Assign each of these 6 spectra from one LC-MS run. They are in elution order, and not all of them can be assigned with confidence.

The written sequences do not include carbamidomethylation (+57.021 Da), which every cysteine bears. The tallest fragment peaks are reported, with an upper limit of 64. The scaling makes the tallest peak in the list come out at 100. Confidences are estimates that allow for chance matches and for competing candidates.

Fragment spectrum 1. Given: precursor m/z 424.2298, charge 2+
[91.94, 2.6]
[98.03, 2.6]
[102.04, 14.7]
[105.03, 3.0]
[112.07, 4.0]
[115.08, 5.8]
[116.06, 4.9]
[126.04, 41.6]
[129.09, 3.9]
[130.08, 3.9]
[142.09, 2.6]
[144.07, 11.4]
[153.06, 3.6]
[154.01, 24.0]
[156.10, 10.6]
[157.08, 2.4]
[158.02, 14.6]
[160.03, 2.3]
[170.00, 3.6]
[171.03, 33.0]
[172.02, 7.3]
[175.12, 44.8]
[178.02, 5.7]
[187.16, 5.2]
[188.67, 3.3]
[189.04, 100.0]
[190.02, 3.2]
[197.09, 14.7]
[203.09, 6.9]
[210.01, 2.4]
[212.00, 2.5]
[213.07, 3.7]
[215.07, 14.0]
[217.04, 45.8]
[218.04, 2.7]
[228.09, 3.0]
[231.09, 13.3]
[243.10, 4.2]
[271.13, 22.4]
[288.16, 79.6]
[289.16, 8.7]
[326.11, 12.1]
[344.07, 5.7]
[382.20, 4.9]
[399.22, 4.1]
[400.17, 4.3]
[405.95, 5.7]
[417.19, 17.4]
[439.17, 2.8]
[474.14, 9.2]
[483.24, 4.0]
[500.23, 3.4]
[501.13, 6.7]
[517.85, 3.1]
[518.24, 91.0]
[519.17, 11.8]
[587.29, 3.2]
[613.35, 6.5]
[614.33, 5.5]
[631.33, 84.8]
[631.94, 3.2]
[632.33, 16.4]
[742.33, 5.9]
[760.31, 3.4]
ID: SEITELR
How sure: 0.99
Elemental formula: C35H62N10O14
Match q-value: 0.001
Stretches of unproven order: none
Assignments:
[91.94, 2.6] (none)
[98.03, 2.6] (none)
[102.04, 14.7] (none)
[105.03, 3.0] (none)
[112.07, 4.0] (none)
[115.08, 5.8] (none)
[116.06, 4.9] (none)
[126.04, 41.6] (none)
[129.09, 3.9] (none)
[130.08, 3.9] (none)
[142.09, 2.6] (none)
[144.07, 11.4] (none)
[153.06, 3.6] (none)
[154.01, 24.0] (none)
[156.10, 10.6] (none)
[157.08, 2.4] (none)
[158.02, 14.6] (y1-NH3)
[160.03, 2.3] (none)
[170.00, 3.6] (none)
[171.03, 33.0] (none)
[172.02, 7.3] (none)
[175.12, 44.8] (y1)
[178.02, 5.7] (none)
[187.16, 5.2] (none)
[188.67, 3.3] (none)
[189.04, 100.0] (a2)
[190.02, 3.2] (none)
[197.09, 14.7] (none)
[203.09, 6.9] (none)
[210.01, 2.4] (none)
[212.00, 2.5] (none)
[213.07, 3.7] (none)
[215.07, 14.0] (none)
[217.04, 45.8] (b2)
[218.04, 2.7] (none)
[228.09, 3.0] (none)
[231.09, 13.3] (none)
[243.10, 4.2] (none)
[271.13, 22.4] (y2-NH3)
[288.16, 79.6] (y2)
[289.16, 8.7] (none)
[326.11, 12.1] (none)
[344.07, 5.7] (none)
[382.20, 4.9] (none)
[399.22, 4.1] (y3-H2O)
[400.17, 4.3] (y3-NH3)
[405.95, 5.7] (none)
[417.19, 17.4] (y3)
[439.17, 2.8] (none)
[474.14, 9.2] (none)
[483.24, 4.0] (none)
[500.23, 3.4] (y4-H2O)
[501.13, 6.7] (none)
[517.85, 3.1] (none)
[518.24, 91.0] (y4)
[519.17, 11.8] (y4 M+1)
[587.29, 3.2] (none)
[613.35, 6.5] (y5-H2O)
[614.33, 5.5] (none)
[631.33, 84.8] (y5)
[631.94, 3.2] (none)
[632.33, 16.4] (none)
[742.33, 5.9] (y6-H2O)
[760.31, 3.4] (y6)

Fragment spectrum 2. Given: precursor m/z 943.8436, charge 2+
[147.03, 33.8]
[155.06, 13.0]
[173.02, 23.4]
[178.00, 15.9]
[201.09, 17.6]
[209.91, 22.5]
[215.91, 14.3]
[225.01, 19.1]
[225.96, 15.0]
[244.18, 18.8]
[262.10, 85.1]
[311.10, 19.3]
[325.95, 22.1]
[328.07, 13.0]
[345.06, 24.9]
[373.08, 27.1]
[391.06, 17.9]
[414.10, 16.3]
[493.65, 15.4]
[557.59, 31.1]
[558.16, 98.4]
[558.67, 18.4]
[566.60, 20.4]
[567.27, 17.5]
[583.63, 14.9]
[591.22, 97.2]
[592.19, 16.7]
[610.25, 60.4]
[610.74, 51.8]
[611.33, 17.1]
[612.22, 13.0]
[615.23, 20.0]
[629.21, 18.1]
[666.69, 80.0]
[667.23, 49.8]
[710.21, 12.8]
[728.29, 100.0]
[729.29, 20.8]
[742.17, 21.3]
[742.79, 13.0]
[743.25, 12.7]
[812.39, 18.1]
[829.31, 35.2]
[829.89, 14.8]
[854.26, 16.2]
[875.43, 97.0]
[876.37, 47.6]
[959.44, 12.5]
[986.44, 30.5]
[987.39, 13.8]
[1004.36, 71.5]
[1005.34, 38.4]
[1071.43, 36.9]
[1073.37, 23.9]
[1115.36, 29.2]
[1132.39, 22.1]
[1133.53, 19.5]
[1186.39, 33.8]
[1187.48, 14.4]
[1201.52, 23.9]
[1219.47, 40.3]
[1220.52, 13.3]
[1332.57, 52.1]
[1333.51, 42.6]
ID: none found

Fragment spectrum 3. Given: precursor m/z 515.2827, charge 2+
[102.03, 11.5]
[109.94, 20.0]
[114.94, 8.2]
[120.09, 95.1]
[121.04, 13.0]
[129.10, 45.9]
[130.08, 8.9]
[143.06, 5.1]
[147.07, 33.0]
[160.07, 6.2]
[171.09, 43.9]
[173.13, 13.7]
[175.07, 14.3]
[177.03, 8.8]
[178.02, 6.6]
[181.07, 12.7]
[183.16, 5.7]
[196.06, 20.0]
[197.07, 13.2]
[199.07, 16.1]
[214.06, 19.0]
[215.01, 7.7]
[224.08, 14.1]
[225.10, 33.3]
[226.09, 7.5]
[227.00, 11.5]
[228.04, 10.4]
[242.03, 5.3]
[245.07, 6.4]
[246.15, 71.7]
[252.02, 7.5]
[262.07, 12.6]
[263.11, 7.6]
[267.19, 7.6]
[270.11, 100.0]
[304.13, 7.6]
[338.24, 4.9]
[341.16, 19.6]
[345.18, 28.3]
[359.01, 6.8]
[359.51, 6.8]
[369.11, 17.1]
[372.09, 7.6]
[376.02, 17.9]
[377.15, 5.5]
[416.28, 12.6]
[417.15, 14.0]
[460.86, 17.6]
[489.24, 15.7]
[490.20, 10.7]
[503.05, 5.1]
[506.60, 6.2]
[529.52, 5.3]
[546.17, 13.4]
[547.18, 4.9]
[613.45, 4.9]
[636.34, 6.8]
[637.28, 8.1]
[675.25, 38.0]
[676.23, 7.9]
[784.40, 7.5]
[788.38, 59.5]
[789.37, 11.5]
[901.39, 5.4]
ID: QLLEELER
How sure: 0.95
Elemental formula: C44H76N12O16
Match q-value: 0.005
Stretches of unproven order: none
Assignments:
[102.03, 11.5] (none)
[109.94, 20.0] (none)
[114.94, 8.2] (none)
[120.09, 95.1] (none)
[121.04, 13.0] (none)
[129.10, 45.9] (none)
[130.08, 8.9] (none)
[143.06, 5.1] (none)
[147.07, 33.0] (none)
[160.07, 6.2] (none)
[171.09, 43.9] (none)
[173.13, 13.7] (none)
[175.07, 14.3] (y1)
[177.03, 8.8] (none)
[178.02, 6.6] (none)
[181.07, 12.7] (none)
[183.16, 5.7] (none)
[196.06, 20.0] (none)
[197.07, 13.2] (none)
[199.07, 16.1] (none)
[214.06, 19.0] (a2)
[215.01, 7.7] (none)
[224.08, 14.1] (b2-H2O)
[225.10, 33.3] (b2-NH3)
[226.09, 7.5] (none)
[227.00, 11.5] (none)
[228.04, 10.4] (none)
[242.03, 5.3] (b2)
[245.07, 6.4] (none)
[246.15, 71.7] (none)
[252.02, 7.5] (none)
[262.07, 12.6] (none)
[263.11, 7.6] (none)
[267.19, 7.6] (none)
[270.11, 100.0] (none)
[304.13, 7.6] (y2)
[338.24, 4.9] (none)
[341.16, 19.6] (none)
[345.18, 28.3] (none)
[359.01, 6.8] (none)
[359.51, 6.8] (none)
[369.11, 17.1] (none)
[372.09, 7.6] (none)
[376.02, 17.9] (none)
[377.15, 5.5] (none)
[416.28, 12.6] (none)
[417.15, 14.0] (y3)
[460.86, 17.6] (none)
[489.24, 15.7] (none)
[490.20, 10.7] (none)
[503.05, 5.1] (none)
[506.60, 6.2] (none)
[529.52, 5.3] (none)
[546.17, 13.4] (y4)
[547.18, 4.9] (y4 M+1)
[613.45, 4.9] (none)
[636.34, 6.8] (none)
[637.28, 8.1] (none)
[675.25, 38.0] (y5)
[676.23, 7.9] (y5 M+1)
[784.40, 7.5] (none)
[788.38, 59.5] (y6)
[789.37, 11.5] (y6 M+1)
[901.39, 5.4] (y7)

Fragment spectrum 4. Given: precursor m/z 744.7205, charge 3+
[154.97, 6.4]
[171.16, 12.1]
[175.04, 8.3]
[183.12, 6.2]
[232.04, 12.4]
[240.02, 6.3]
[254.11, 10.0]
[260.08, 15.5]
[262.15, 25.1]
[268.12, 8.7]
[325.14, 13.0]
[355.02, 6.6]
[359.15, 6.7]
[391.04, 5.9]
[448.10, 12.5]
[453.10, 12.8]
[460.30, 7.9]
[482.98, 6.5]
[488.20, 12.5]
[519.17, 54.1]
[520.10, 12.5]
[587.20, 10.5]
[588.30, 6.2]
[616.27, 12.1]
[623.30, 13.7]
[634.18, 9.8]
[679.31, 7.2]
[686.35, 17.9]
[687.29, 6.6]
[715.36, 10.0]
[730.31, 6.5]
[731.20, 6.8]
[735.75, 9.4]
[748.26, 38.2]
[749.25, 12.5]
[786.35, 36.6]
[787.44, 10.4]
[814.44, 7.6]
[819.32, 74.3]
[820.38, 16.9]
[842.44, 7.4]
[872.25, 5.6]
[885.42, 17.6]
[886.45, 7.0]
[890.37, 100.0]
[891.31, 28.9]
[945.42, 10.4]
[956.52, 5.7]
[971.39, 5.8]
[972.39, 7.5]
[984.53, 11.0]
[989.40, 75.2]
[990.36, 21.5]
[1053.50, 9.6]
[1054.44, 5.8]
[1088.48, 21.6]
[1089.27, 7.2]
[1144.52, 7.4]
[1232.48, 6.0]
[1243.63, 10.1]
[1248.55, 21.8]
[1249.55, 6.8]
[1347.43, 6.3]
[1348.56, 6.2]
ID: GLKPGVAYVVCVVAANDAGESR
How sure: 0.99
Elemental formula: C96H158N28O31S
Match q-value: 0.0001
Stretches of unproven order: G1-L2, K3-G5, V6-A7
Assignments:
[154.97, 6.4] (none)
[171.16, 12.1] (b2)
[175.04, 8.3] (y1)
[183.12, 6.2] (none)
[232.04, 12.4] (none)
[240.02, 6.3] (none)
[254.11, 10.0] (none)
[260.08, 15.5] (y5^2)
[262.15, 25.1] (y2)
[268.12, 8.7] (none)
[325.14, 13.0] (none)
[355.02, 6.6] (none)
[359.15, 6.7] (none)
[391.04, 5.9] (y3)
[448.10, 12.5] (y4)
[453.10, 12.8] (b5)
[460.30, 7.9] (none)
[482.98, 6.5] (none)
[488.20, 12.5] (none)
[519.17, 54.1] (y5)
[520.10, 12.5] (y5 M+1)
[587.20, 10.5] (none)
[588.30, 6.2] (none)
[616.27, 12.1] (none)
[623.30, 13.7] (b7)
[634.18, 9.8] (y6)
[679.31, 7.2] (none)
[686.35, 17.9] (none)
[687.29, 6.6] (none)
[715.36, 10.0] (none)
[730.31, 6.5] (y7-H2O)
[731.20, 6.8] (y7-NH3)
[735.75, 9.4] (none)
[748.26, 38.2] (y7)
[749.25, 12.5] (y7 M+1)
[786.35, 36.6] (b8)
[787.44, 10.4] (b8 M+1)
[814.44, 7.6] (none)
[819.32, 74.3] (y8)
[820.38, 16.9] (y8 M+1)
[842.44, 7.4] (none)
[872.25, 5.6] (y9-H2O)
[885.42, 17.6] (b9)
[886.45, 7.0] (b9 M+1)
[890.37, 100.0] (y9)
[891.31, 28.9] (y9 M+1)
[945.42, 10.4] (none)
[956.52, 5.7] (a10)
[971.39, 5.8] (y10-H2O)
[972.39, 7.5] (y10-NH3)
[984.53, 11.0] (b10)
[989.40, 75.2] (y10)
[990.36, 21.5] (y10 M+1)
[1053.50, 9.6] (none)
[1054.44, 5.8] (none)
[1088.48, 21.6] (y11)
[1089.27, 7.2] (none)
[1144.52, 7.4] (b11)
[1232.48, 6.0] (none)
[1243.63, 10.1] (b12)
[1248.55, 21.8] (y12)
[1249.55, 6.8] (y12 M+1)
[1347.43, 6.3] (y13)
[1348.56, 6.2] (y13 M+1)

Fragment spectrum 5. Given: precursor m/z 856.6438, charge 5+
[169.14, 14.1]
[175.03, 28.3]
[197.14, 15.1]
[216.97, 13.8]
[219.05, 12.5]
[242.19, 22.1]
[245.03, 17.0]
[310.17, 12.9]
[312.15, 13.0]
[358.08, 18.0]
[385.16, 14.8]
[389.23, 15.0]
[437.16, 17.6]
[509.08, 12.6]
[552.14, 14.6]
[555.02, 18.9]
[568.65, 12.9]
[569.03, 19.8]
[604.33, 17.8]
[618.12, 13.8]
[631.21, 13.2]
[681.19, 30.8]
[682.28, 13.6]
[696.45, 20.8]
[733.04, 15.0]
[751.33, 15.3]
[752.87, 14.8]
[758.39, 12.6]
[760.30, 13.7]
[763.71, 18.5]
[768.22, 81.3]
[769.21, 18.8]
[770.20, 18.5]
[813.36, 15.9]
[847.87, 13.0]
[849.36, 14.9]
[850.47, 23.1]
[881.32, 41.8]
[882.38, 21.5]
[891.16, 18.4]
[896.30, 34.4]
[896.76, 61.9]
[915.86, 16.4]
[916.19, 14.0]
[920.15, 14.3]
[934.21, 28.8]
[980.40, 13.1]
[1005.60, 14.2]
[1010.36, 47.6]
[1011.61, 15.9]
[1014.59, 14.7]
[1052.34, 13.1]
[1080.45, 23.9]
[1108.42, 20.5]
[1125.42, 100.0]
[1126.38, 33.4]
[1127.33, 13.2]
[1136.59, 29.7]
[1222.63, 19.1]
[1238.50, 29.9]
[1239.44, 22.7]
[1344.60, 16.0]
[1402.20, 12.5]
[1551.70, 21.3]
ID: LKPATDKDGKPLLPEAEEKPKPLSESELIDELSEDFDR
How sure: 0.90
Elemental formula: C188H304N46O67
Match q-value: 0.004
Stretches of unproven order: L1-K2, P3-L28, F36-D37
Assignments:
[169.14, 14.1] (none)
[175.03, 28.3] (y1)
[197.14, 15.1] (none)
[216.97, 13.8] (none)
[219.05, 12.5] (y3^2)
[242.19, 22.1] (b2)
[245.03, 17.0] (none)
[310.17, 12.9] (none)
[312.15, 13.0] (none)
[358.08, 18.0] (none)
[385.16, 14.8] (none)
[389.23, 15.0] (none)
[437.16, 17.6] (y3)
[509.08, 12.6] (none)
[552.14, 14.6] (y4)
[555.02, 18.9] (none)
[568.65, 12.9] (none)
[569.03, 19.8] (none)
[604.33, 17.8] (none)
[618.12, 13.8] (none)
[631.21, 13.2] (none)
[681.19, 30.8] (y5)
[682.28, 13.6] (y5 M+1)
[696.45, 20.8] (none)
[733.04, 15.0] (none)
[751.33, 15.3] (none)
[752.87, 14.8] (none)
[758.39, 12.6] (none)
[760.30, 13.7] (none)
[763.71, 18.5] (none)
[768.22, 81.3] (y6)
[769.21, 18.8] (y6 M+1)
[770.20, 18.5] (none)
[813.36, 15.9] (none)
[847.87, 13.0] (none)
[849.36, 14.9] (none)
[850.47, 23.1] (none)
[881.32, 41.8] (y7)
[882.38, 21.5] (y7 M+1)
[891.16, 18.4] (none)
[896.30, 34.4] (none)
[896.76, 61.9] (none)
[915.86, 16.4] (none)
[916.19, 14.0] (none)
[920.15, 14.3] (none)
[934.21, 28.8] (none)
[980.40, 13.1] (none)
[1005.60, 14.2] (none)
[1010.36, 47.6] (y8)
[1011.61, 15.9] (none)
[1014.59, 14.7] (b28^3)
[1052.34, 13.1] (none)
[1080.45, 23.9] (none)
[1108.42, 20.5] (none)
[1125.42, 100.0] (y9)
[1126.38, 33.4] (y9 M+1)
[1127.33, 13.2] (none)
[1136.59, 29.7] (none)
[1222.63, 19.1] (none)
[1238.50, 29.9] (y10)
[1239.44, 22.7] (y10 M+1)
[1344.60, 16.0] (none)
[1402.20, 12.5] (none)
[1551.70, 21.3] (none)

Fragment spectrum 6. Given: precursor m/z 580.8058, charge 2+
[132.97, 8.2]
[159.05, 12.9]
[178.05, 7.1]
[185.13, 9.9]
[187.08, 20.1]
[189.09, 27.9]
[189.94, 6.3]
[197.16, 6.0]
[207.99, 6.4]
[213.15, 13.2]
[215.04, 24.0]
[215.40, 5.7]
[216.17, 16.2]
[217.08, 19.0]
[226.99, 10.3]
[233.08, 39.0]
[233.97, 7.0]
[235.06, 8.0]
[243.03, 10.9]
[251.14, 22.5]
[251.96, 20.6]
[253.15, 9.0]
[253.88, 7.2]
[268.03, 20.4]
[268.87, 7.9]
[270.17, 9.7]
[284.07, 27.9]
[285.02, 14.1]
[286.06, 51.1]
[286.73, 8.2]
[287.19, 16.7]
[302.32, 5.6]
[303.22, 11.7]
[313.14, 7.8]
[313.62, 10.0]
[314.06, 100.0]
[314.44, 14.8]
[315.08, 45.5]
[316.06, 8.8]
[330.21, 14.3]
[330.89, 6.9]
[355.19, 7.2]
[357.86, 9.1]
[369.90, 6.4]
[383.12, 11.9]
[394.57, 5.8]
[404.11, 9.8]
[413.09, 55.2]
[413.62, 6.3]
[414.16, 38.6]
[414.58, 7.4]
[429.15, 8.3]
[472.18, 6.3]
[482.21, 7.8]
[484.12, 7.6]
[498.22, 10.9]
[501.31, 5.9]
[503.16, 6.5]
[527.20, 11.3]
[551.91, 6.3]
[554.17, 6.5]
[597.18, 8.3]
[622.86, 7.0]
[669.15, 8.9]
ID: not identified

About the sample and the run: The digest was prepared with trypsin. Method used for fragmentation: HCD. Fragment tolerance: 0.5 m/z.